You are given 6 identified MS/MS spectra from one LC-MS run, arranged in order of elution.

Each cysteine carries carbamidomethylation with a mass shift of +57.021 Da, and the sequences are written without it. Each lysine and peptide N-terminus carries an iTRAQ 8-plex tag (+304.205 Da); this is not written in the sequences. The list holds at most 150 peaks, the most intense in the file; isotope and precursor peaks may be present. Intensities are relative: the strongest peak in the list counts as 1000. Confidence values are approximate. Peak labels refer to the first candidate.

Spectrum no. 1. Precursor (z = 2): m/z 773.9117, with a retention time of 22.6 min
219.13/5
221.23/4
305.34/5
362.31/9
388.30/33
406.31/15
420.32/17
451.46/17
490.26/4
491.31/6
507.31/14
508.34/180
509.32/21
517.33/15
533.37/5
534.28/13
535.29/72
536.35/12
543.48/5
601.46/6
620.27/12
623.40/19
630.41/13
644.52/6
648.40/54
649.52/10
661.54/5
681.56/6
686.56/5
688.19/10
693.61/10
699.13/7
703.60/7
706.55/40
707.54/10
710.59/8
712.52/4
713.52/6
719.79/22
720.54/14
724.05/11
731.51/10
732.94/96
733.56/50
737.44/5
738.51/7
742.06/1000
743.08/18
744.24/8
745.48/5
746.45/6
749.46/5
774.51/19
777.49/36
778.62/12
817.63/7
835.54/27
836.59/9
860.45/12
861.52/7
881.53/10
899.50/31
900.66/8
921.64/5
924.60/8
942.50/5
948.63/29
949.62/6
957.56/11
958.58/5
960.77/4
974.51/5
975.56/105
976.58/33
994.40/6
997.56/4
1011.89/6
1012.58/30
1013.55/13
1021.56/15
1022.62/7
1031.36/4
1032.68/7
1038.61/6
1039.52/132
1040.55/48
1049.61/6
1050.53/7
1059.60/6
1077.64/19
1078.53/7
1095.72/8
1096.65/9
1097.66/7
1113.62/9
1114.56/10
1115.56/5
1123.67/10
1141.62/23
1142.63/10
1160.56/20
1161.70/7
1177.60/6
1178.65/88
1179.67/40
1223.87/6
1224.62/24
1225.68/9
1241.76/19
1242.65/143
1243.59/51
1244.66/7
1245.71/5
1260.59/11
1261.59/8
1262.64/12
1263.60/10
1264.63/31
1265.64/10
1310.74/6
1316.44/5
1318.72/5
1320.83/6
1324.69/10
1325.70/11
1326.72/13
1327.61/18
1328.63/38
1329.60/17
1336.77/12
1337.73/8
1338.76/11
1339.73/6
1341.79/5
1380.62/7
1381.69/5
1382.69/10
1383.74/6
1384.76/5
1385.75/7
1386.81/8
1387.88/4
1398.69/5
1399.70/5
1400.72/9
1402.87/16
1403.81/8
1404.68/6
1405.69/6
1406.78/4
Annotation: y2 at 508.34, y2 isotope at 509.32, b2 at 535.29, b2 isotope at 536.35, b3 at 648.40, b3 isotope at 649.52, b4 at 777.49, b4 isotope at 778.62, y5 at 899.50, y5 isotope at 900.66, y6 at 1012.58, y6 isotope at 1013.55, b6 at 1039.52, b6 isotope at 1040.55, y7 at 1141.62, y7 isotope at 1142.63
Sequences that fit:
#1 TEIEM(+15.99)DGK (confidence 0.99)
Formula: C51[13C]14H111N15[15N]2O23S | Bond coverage: 5 of 7

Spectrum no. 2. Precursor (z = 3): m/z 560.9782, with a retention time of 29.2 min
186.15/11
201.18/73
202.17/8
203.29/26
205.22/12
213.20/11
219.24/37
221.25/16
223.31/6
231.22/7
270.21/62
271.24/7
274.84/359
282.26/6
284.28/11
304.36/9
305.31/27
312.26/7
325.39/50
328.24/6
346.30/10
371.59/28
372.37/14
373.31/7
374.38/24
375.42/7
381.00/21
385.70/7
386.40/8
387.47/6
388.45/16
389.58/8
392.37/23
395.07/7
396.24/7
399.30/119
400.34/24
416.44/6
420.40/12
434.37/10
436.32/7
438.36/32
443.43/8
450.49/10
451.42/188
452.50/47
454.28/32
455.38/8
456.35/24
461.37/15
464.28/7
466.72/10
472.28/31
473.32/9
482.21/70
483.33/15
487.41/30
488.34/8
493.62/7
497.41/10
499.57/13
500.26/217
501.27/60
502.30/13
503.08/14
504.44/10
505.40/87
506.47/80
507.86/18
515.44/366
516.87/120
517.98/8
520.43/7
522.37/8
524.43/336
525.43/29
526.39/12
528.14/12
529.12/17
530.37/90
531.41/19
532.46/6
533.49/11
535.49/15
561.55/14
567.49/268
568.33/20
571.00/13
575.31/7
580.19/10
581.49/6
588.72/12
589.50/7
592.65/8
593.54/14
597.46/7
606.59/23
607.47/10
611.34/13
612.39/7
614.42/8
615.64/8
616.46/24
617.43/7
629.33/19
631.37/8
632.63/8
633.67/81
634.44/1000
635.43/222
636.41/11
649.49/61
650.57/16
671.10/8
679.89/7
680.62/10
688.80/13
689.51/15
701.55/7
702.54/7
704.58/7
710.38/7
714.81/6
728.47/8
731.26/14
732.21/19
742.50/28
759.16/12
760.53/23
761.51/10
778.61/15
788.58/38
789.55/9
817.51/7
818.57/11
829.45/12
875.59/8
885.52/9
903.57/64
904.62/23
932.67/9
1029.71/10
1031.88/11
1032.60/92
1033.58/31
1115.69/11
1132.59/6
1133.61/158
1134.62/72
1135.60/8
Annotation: y2(2+) at 274.84, y3(2+) at 325.39, b1 at 392.37, y5-H2O(2+) at 438.36, y1 at 451.42, b2-H2O at 487.41, b2-H2O isotope at 488.34, b2 at 505.40, y7-H2O(2+) at 515.44, b7(2+) at 516.87, y7(2+) at 524.43, y2-H2O at 530.37, y2-H2O isotope at 531.41, b8(2+) at 567.49, b3-H2O at 616.46, b3-H2O isotope at 617.43, b3 at 634.44, b3 isotope at 635.43, y3 at 649.49, y3 isotope at 650.57, y4-H2O at 760.53, y4-H2O isotope at 761.51, b5 at 788.58, b5 isotope at 789.55, b6 at 903.57, b6 isotope at 904.62, b7 at 1032.60, b7 isotope at 1033.58, b8 at 1133.61, b8 isotope at 1134.62
Sequences that fit:
#1 SLEPGDETPK (confidence 0.99)
Formula: C59[13C]14H121N17[15N]2O25 | Bond coverage: 8 of 9

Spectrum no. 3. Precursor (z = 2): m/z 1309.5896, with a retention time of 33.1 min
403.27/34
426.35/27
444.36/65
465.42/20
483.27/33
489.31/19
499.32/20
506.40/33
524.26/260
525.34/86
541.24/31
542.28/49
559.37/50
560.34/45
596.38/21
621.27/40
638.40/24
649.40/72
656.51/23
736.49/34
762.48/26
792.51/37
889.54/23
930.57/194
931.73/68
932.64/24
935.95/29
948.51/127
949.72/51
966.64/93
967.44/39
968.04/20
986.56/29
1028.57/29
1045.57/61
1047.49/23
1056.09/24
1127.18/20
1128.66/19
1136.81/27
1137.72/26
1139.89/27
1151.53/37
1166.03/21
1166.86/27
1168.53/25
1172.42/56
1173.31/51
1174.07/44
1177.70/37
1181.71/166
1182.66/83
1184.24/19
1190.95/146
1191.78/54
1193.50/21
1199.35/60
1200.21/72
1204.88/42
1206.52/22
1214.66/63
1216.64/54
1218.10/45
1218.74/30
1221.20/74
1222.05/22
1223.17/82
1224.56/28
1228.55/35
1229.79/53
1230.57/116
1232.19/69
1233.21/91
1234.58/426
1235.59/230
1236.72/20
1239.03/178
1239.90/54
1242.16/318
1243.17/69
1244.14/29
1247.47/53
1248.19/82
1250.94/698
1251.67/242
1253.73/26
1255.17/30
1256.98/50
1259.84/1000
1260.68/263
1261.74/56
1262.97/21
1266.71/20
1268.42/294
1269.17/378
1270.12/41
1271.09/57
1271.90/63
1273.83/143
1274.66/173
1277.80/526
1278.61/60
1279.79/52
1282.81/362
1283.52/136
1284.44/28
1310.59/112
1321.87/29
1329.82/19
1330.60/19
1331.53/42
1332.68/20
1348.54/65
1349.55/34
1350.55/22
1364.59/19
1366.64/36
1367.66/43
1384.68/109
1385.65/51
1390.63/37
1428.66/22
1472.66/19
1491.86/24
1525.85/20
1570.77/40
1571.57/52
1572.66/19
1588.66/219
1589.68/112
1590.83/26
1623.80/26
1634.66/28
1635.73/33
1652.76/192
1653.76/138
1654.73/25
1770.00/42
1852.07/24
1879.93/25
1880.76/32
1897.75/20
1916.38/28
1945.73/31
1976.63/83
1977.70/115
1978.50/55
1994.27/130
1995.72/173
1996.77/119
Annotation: y3-H2O at 426.35, y3 at 444.36, y4-NH3 at 542.28, y4 at 559.37, a3 at 621.27, b3 at 649.40, b4 at 736.49, y7-H2O at 948.51, y7 at 966.64, a8 at 1206.52, b8-H2O at 1216.64, y9 at 1228.55, b8 at 1234.58, b8 isotope at 1235.59, y10-H2O at 1366.64, y10-NH3 at 1367.66, y10 at 1384.68, y10 isotope at 1385.65, b9 at 1390.63, b11-H2O at 1634.66, b11-NH3 at 1635.73, b11 at 1652.76, b11 isotope at 1653.76
Sequences that fit:
#1 SQESGYYDRM(+15.99)DYEDDRLR (confidence 0.90)
Formula: C102[13C]7H164N31[15N]O41S | Bond coverage: 7 of 17

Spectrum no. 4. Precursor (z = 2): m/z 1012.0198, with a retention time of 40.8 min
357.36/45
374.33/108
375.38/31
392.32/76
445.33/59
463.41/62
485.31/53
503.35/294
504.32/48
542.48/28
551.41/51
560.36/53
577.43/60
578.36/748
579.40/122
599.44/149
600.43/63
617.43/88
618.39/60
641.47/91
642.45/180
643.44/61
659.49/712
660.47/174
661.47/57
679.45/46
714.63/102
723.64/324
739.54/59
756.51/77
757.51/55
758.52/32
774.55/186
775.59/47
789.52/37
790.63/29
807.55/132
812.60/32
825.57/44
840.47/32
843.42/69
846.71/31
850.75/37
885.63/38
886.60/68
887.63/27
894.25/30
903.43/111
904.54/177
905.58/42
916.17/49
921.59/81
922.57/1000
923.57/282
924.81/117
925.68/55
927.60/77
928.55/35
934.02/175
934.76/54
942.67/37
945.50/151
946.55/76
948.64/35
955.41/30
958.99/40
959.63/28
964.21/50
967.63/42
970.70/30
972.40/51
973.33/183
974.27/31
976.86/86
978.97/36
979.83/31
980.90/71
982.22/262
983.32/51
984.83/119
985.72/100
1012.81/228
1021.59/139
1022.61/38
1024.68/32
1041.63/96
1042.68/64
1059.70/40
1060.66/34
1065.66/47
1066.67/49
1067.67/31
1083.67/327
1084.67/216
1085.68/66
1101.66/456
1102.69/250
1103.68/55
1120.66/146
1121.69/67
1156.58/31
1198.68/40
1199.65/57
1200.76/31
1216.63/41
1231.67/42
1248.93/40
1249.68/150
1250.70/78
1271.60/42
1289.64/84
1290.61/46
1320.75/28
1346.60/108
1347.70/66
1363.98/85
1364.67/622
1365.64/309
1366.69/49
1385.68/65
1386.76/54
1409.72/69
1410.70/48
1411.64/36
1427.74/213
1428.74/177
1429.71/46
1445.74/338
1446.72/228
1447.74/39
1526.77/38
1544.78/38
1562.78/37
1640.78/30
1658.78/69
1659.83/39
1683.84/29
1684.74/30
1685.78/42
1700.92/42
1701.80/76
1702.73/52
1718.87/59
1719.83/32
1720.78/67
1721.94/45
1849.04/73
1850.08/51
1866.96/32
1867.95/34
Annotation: b1 at 392.32, b2-H2O at 445.33, b2 at 463.41, b3-H2O at 560.36, b3 at 578.36, b3 isotope at 579.40, y5-H2O at 641.47, y5-NH3 at 642.45, y5-NH3 isotope at 643.44, y5 at 659.49, y5 isotope at 660.47, b4 at 679.45, y12-H2O(2+) at 714.63, y12(2+) at 723.64, y6-H2O at 756.51, y6 at 774.55, y6 isotope at 775.59, b5-H2O at 789.52, b5 at 807.55, y7 at 903.43, b6-H2O at 904.54, b6 at 922.57, b6 isotope at 923.57, b7 at 1021.59, b7 isotope at 1022.61, y9-H2O at 1083.67, y9 at 1101.66, y9 isotope at 1102.69, b8 at 1120.66, b8 isotope at 1121.69, y10-H2O at 1198.68, y10-NH3 at 1199.65, y10-NH3 isotope at 1200.76, y10 at 1216.63, b9-H2O at 1231.67, b9 at 1249.68, b9 isotope at 1250.70, b10-H2O at 1346.60, b10 at 1364.67, b10 isotope at 1365.64, y12-H2O at 1427.74, y12 at 1445.74, y12 isotope at 1446.72, b14 at 1849.04, b14 isotope at 1850.08
Sequences that fit:
#1 SADTQDVVEDSLRQR (confidence 0.99)
Formula: C75[13C]7H139N26[15N]O32 | Bond coverage: 11 of 14

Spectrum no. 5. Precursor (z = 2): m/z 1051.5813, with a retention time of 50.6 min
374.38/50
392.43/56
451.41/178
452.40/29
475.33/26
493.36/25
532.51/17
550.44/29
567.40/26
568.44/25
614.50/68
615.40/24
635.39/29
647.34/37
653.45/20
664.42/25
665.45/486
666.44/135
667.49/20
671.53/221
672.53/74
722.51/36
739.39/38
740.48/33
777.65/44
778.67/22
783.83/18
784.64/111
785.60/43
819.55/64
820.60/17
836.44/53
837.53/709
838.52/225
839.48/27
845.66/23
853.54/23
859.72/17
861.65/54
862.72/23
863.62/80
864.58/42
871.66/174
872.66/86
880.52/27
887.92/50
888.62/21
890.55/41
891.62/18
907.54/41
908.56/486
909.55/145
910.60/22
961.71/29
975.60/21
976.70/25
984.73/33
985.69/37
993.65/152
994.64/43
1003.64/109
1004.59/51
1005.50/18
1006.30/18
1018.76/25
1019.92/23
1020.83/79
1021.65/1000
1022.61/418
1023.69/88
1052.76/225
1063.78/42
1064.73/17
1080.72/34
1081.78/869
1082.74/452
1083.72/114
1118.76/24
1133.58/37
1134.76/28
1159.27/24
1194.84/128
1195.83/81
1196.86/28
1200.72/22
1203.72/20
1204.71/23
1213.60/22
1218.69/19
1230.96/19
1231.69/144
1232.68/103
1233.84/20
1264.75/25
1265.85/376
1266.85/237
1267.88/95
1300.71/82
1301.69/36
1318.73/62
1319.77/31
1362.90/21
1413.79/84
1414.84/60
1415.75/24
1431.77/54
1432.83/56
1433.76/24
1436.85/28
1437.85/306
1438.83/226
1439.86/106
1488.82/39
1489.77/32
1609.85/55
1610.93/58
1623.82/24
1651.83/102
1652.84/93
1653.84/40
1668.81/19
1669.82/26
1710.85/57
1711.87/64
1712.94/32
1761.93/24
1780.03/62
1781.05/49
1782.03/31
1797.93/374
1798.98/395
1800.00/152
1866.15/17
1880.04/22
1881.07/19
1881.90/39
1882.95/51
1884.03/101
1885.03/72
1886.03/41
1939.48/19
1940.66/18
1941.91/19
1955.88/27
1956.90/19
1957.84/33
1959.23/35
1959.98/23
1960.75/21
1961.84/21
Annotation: b1 at 392.43, y1 at 451.41, y1 isotope at 452.40, b2-H2O at 475.33, b2 at 493.36, b3-H2O at 532.51, b3 at 550.44, y2 at 614.50, y2 isotope at 615.40, b4-H2O at 647.34, y3-H2O at 653.45, b4 at 665.45, b4 isotope at 666.44, y3 at 671.53, y3 isotope at 672.53, b5 at 722.51, y4 at 784.64, y4 isotope at 785.60, b6-H2O at 819.55, b6-H2O isotope at 820.60, b6 at 837.53, b6 isotope at 838.52, y5 at 871.66, y5 isotope at 872.66, a7 at 880.52, b7-H2O at 890.55, b7-H2O isotope at 891.62, b7 at 908.56, b7 isotope at 909.55, y6 at 984.73, a8 at 993.65, b8-H2O at 1003.64, b8-H2O isotope at 1004.59, b8 at 1021.65, b8 isotope at 1022.61, y7-H2O at 1063.78, y7 at 1081.78, y7 isotope at 1082.74, b9 at 1118.76, y8 at 1194.84, y8 isotope at 1195.83, a10 at 1203.72, b10 at 1231.69, b10 isotope at 1232.68, y9 at 1265.85, y9 isotope at 1266.85, b11-H2O at 1300.71, b11-H2O isotope at 1301.69, b11 at 1318.73, b11 isotope at 1319.77, y10-H2O at 1362.90, b12-H2O at 1413.79, b12-H2O isotope at 1414.84, y11 at 1437.85, y11 isotope at 1438.83, b13 at 1488.82, b13 isotope at 1489.77, b14 at 1651.83, b14 isotope at 1652.84
Sequences that fit:
#1 STGDGDALPLSLGYK (confidence 0.99)
Formula: C79[13C]14H152N22[15N]2O30 | Bond coverage: 14 of 14

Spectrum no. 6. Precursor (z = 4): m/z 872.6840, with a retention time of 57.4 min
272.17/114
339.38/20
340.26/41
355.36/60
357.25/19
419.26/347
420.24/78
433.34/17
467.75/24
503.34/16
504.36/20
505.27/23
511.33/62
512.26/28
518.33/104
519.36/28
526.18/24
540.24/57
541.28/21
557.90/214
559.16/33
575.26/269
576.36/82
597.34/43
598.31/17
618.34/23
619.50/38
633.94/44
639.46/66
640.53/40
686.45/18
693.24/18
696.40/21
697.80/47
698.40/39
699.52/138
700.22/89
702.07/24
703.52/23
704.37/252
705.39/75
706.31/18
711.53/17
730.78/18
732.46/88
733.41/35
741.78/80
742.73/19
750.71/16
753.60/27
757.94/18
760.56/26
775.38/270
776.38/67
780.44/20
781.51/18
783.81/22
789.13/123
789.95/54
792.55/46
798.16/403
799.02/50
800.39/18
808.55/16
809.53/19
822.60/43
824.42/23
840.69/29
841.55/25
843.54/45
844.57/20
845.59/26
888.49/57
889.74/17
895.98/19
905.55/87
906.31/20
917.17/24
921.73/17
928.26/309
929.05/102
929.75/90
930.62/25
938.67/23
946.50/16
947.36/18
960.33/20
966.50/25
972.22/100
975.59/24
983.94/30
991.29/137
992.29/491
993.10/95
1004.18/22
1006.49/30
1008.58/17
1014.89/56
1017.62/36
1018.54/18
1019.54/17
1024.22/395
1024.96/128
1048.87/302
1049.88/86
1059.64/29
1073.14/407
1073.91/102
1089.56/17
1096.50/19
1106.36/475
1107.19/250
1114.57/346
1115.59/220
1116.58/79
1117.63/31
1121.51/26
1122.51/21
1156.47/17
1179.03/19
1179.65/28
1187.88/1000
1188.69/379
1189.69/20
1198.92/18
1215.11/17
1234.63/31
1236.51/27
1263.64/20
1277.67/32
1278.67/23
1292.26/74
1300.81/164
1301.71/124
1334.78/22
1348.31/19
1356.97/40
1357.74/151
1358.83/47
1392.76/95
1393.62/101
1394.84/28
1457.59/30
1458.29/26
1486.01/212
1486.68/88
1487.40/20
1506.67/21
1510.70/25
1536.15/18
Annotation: y2 at 272.17, y3 at 419.26, y3 isotope at 420.24, y4 at 518.33, y4 isotope at 519.36, y10(2+) at 557.90, y5 at 575.26, y5 isotope at 576.36, y6 or b3 at 704.37, y7 at 775.38, y7 isotope at 776.38, b11(2+) at 798.16, y8 at 888.49, b13(2+) at 928.26, b14(2+) at 992.29, y17(2+) at 1004.18, y9 at 1017.62, y9 isotope at 1018.54, b15(2+) at 1048.87, b16(2+) at 1106.36, y10 at 1114.57, y10 isotope at 1115.59, b7-NH3 at 1121.51, b7-NH3 isotope at 1122.51, b17(2+) at 1187.88, b19(2+) at 1300.81, b23(2+) at 1486.01
Sequences that fit:
#1 QRDTEM(+15.99)GQQSLLFQIDYPEIAEGVM(+15.99)PR (confidence 0.99)
Formula: C143[13C]7H239N40[15N]O50S2 | Bond coverage: 14 of 26

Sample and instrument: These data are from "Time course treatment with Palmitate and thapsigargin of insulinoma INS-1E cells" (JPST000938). In terms of species, the sample is from Rattus rattus. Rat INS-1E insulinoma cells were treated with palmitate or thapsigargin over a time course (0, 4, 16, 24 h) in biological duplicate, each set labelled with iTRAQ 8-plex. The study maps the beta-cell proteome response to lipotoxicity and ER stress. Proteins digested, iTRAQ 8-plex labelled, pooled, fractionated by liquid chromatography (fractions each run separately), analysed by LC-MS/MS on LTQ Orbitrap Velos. Proteolysis was carried out with trypsin. Tandem mass spectra were obtained on LTQ Orbitrap Velos by means of CID fragmentation. Expect fragment mass errors of up to 0.5 m/z.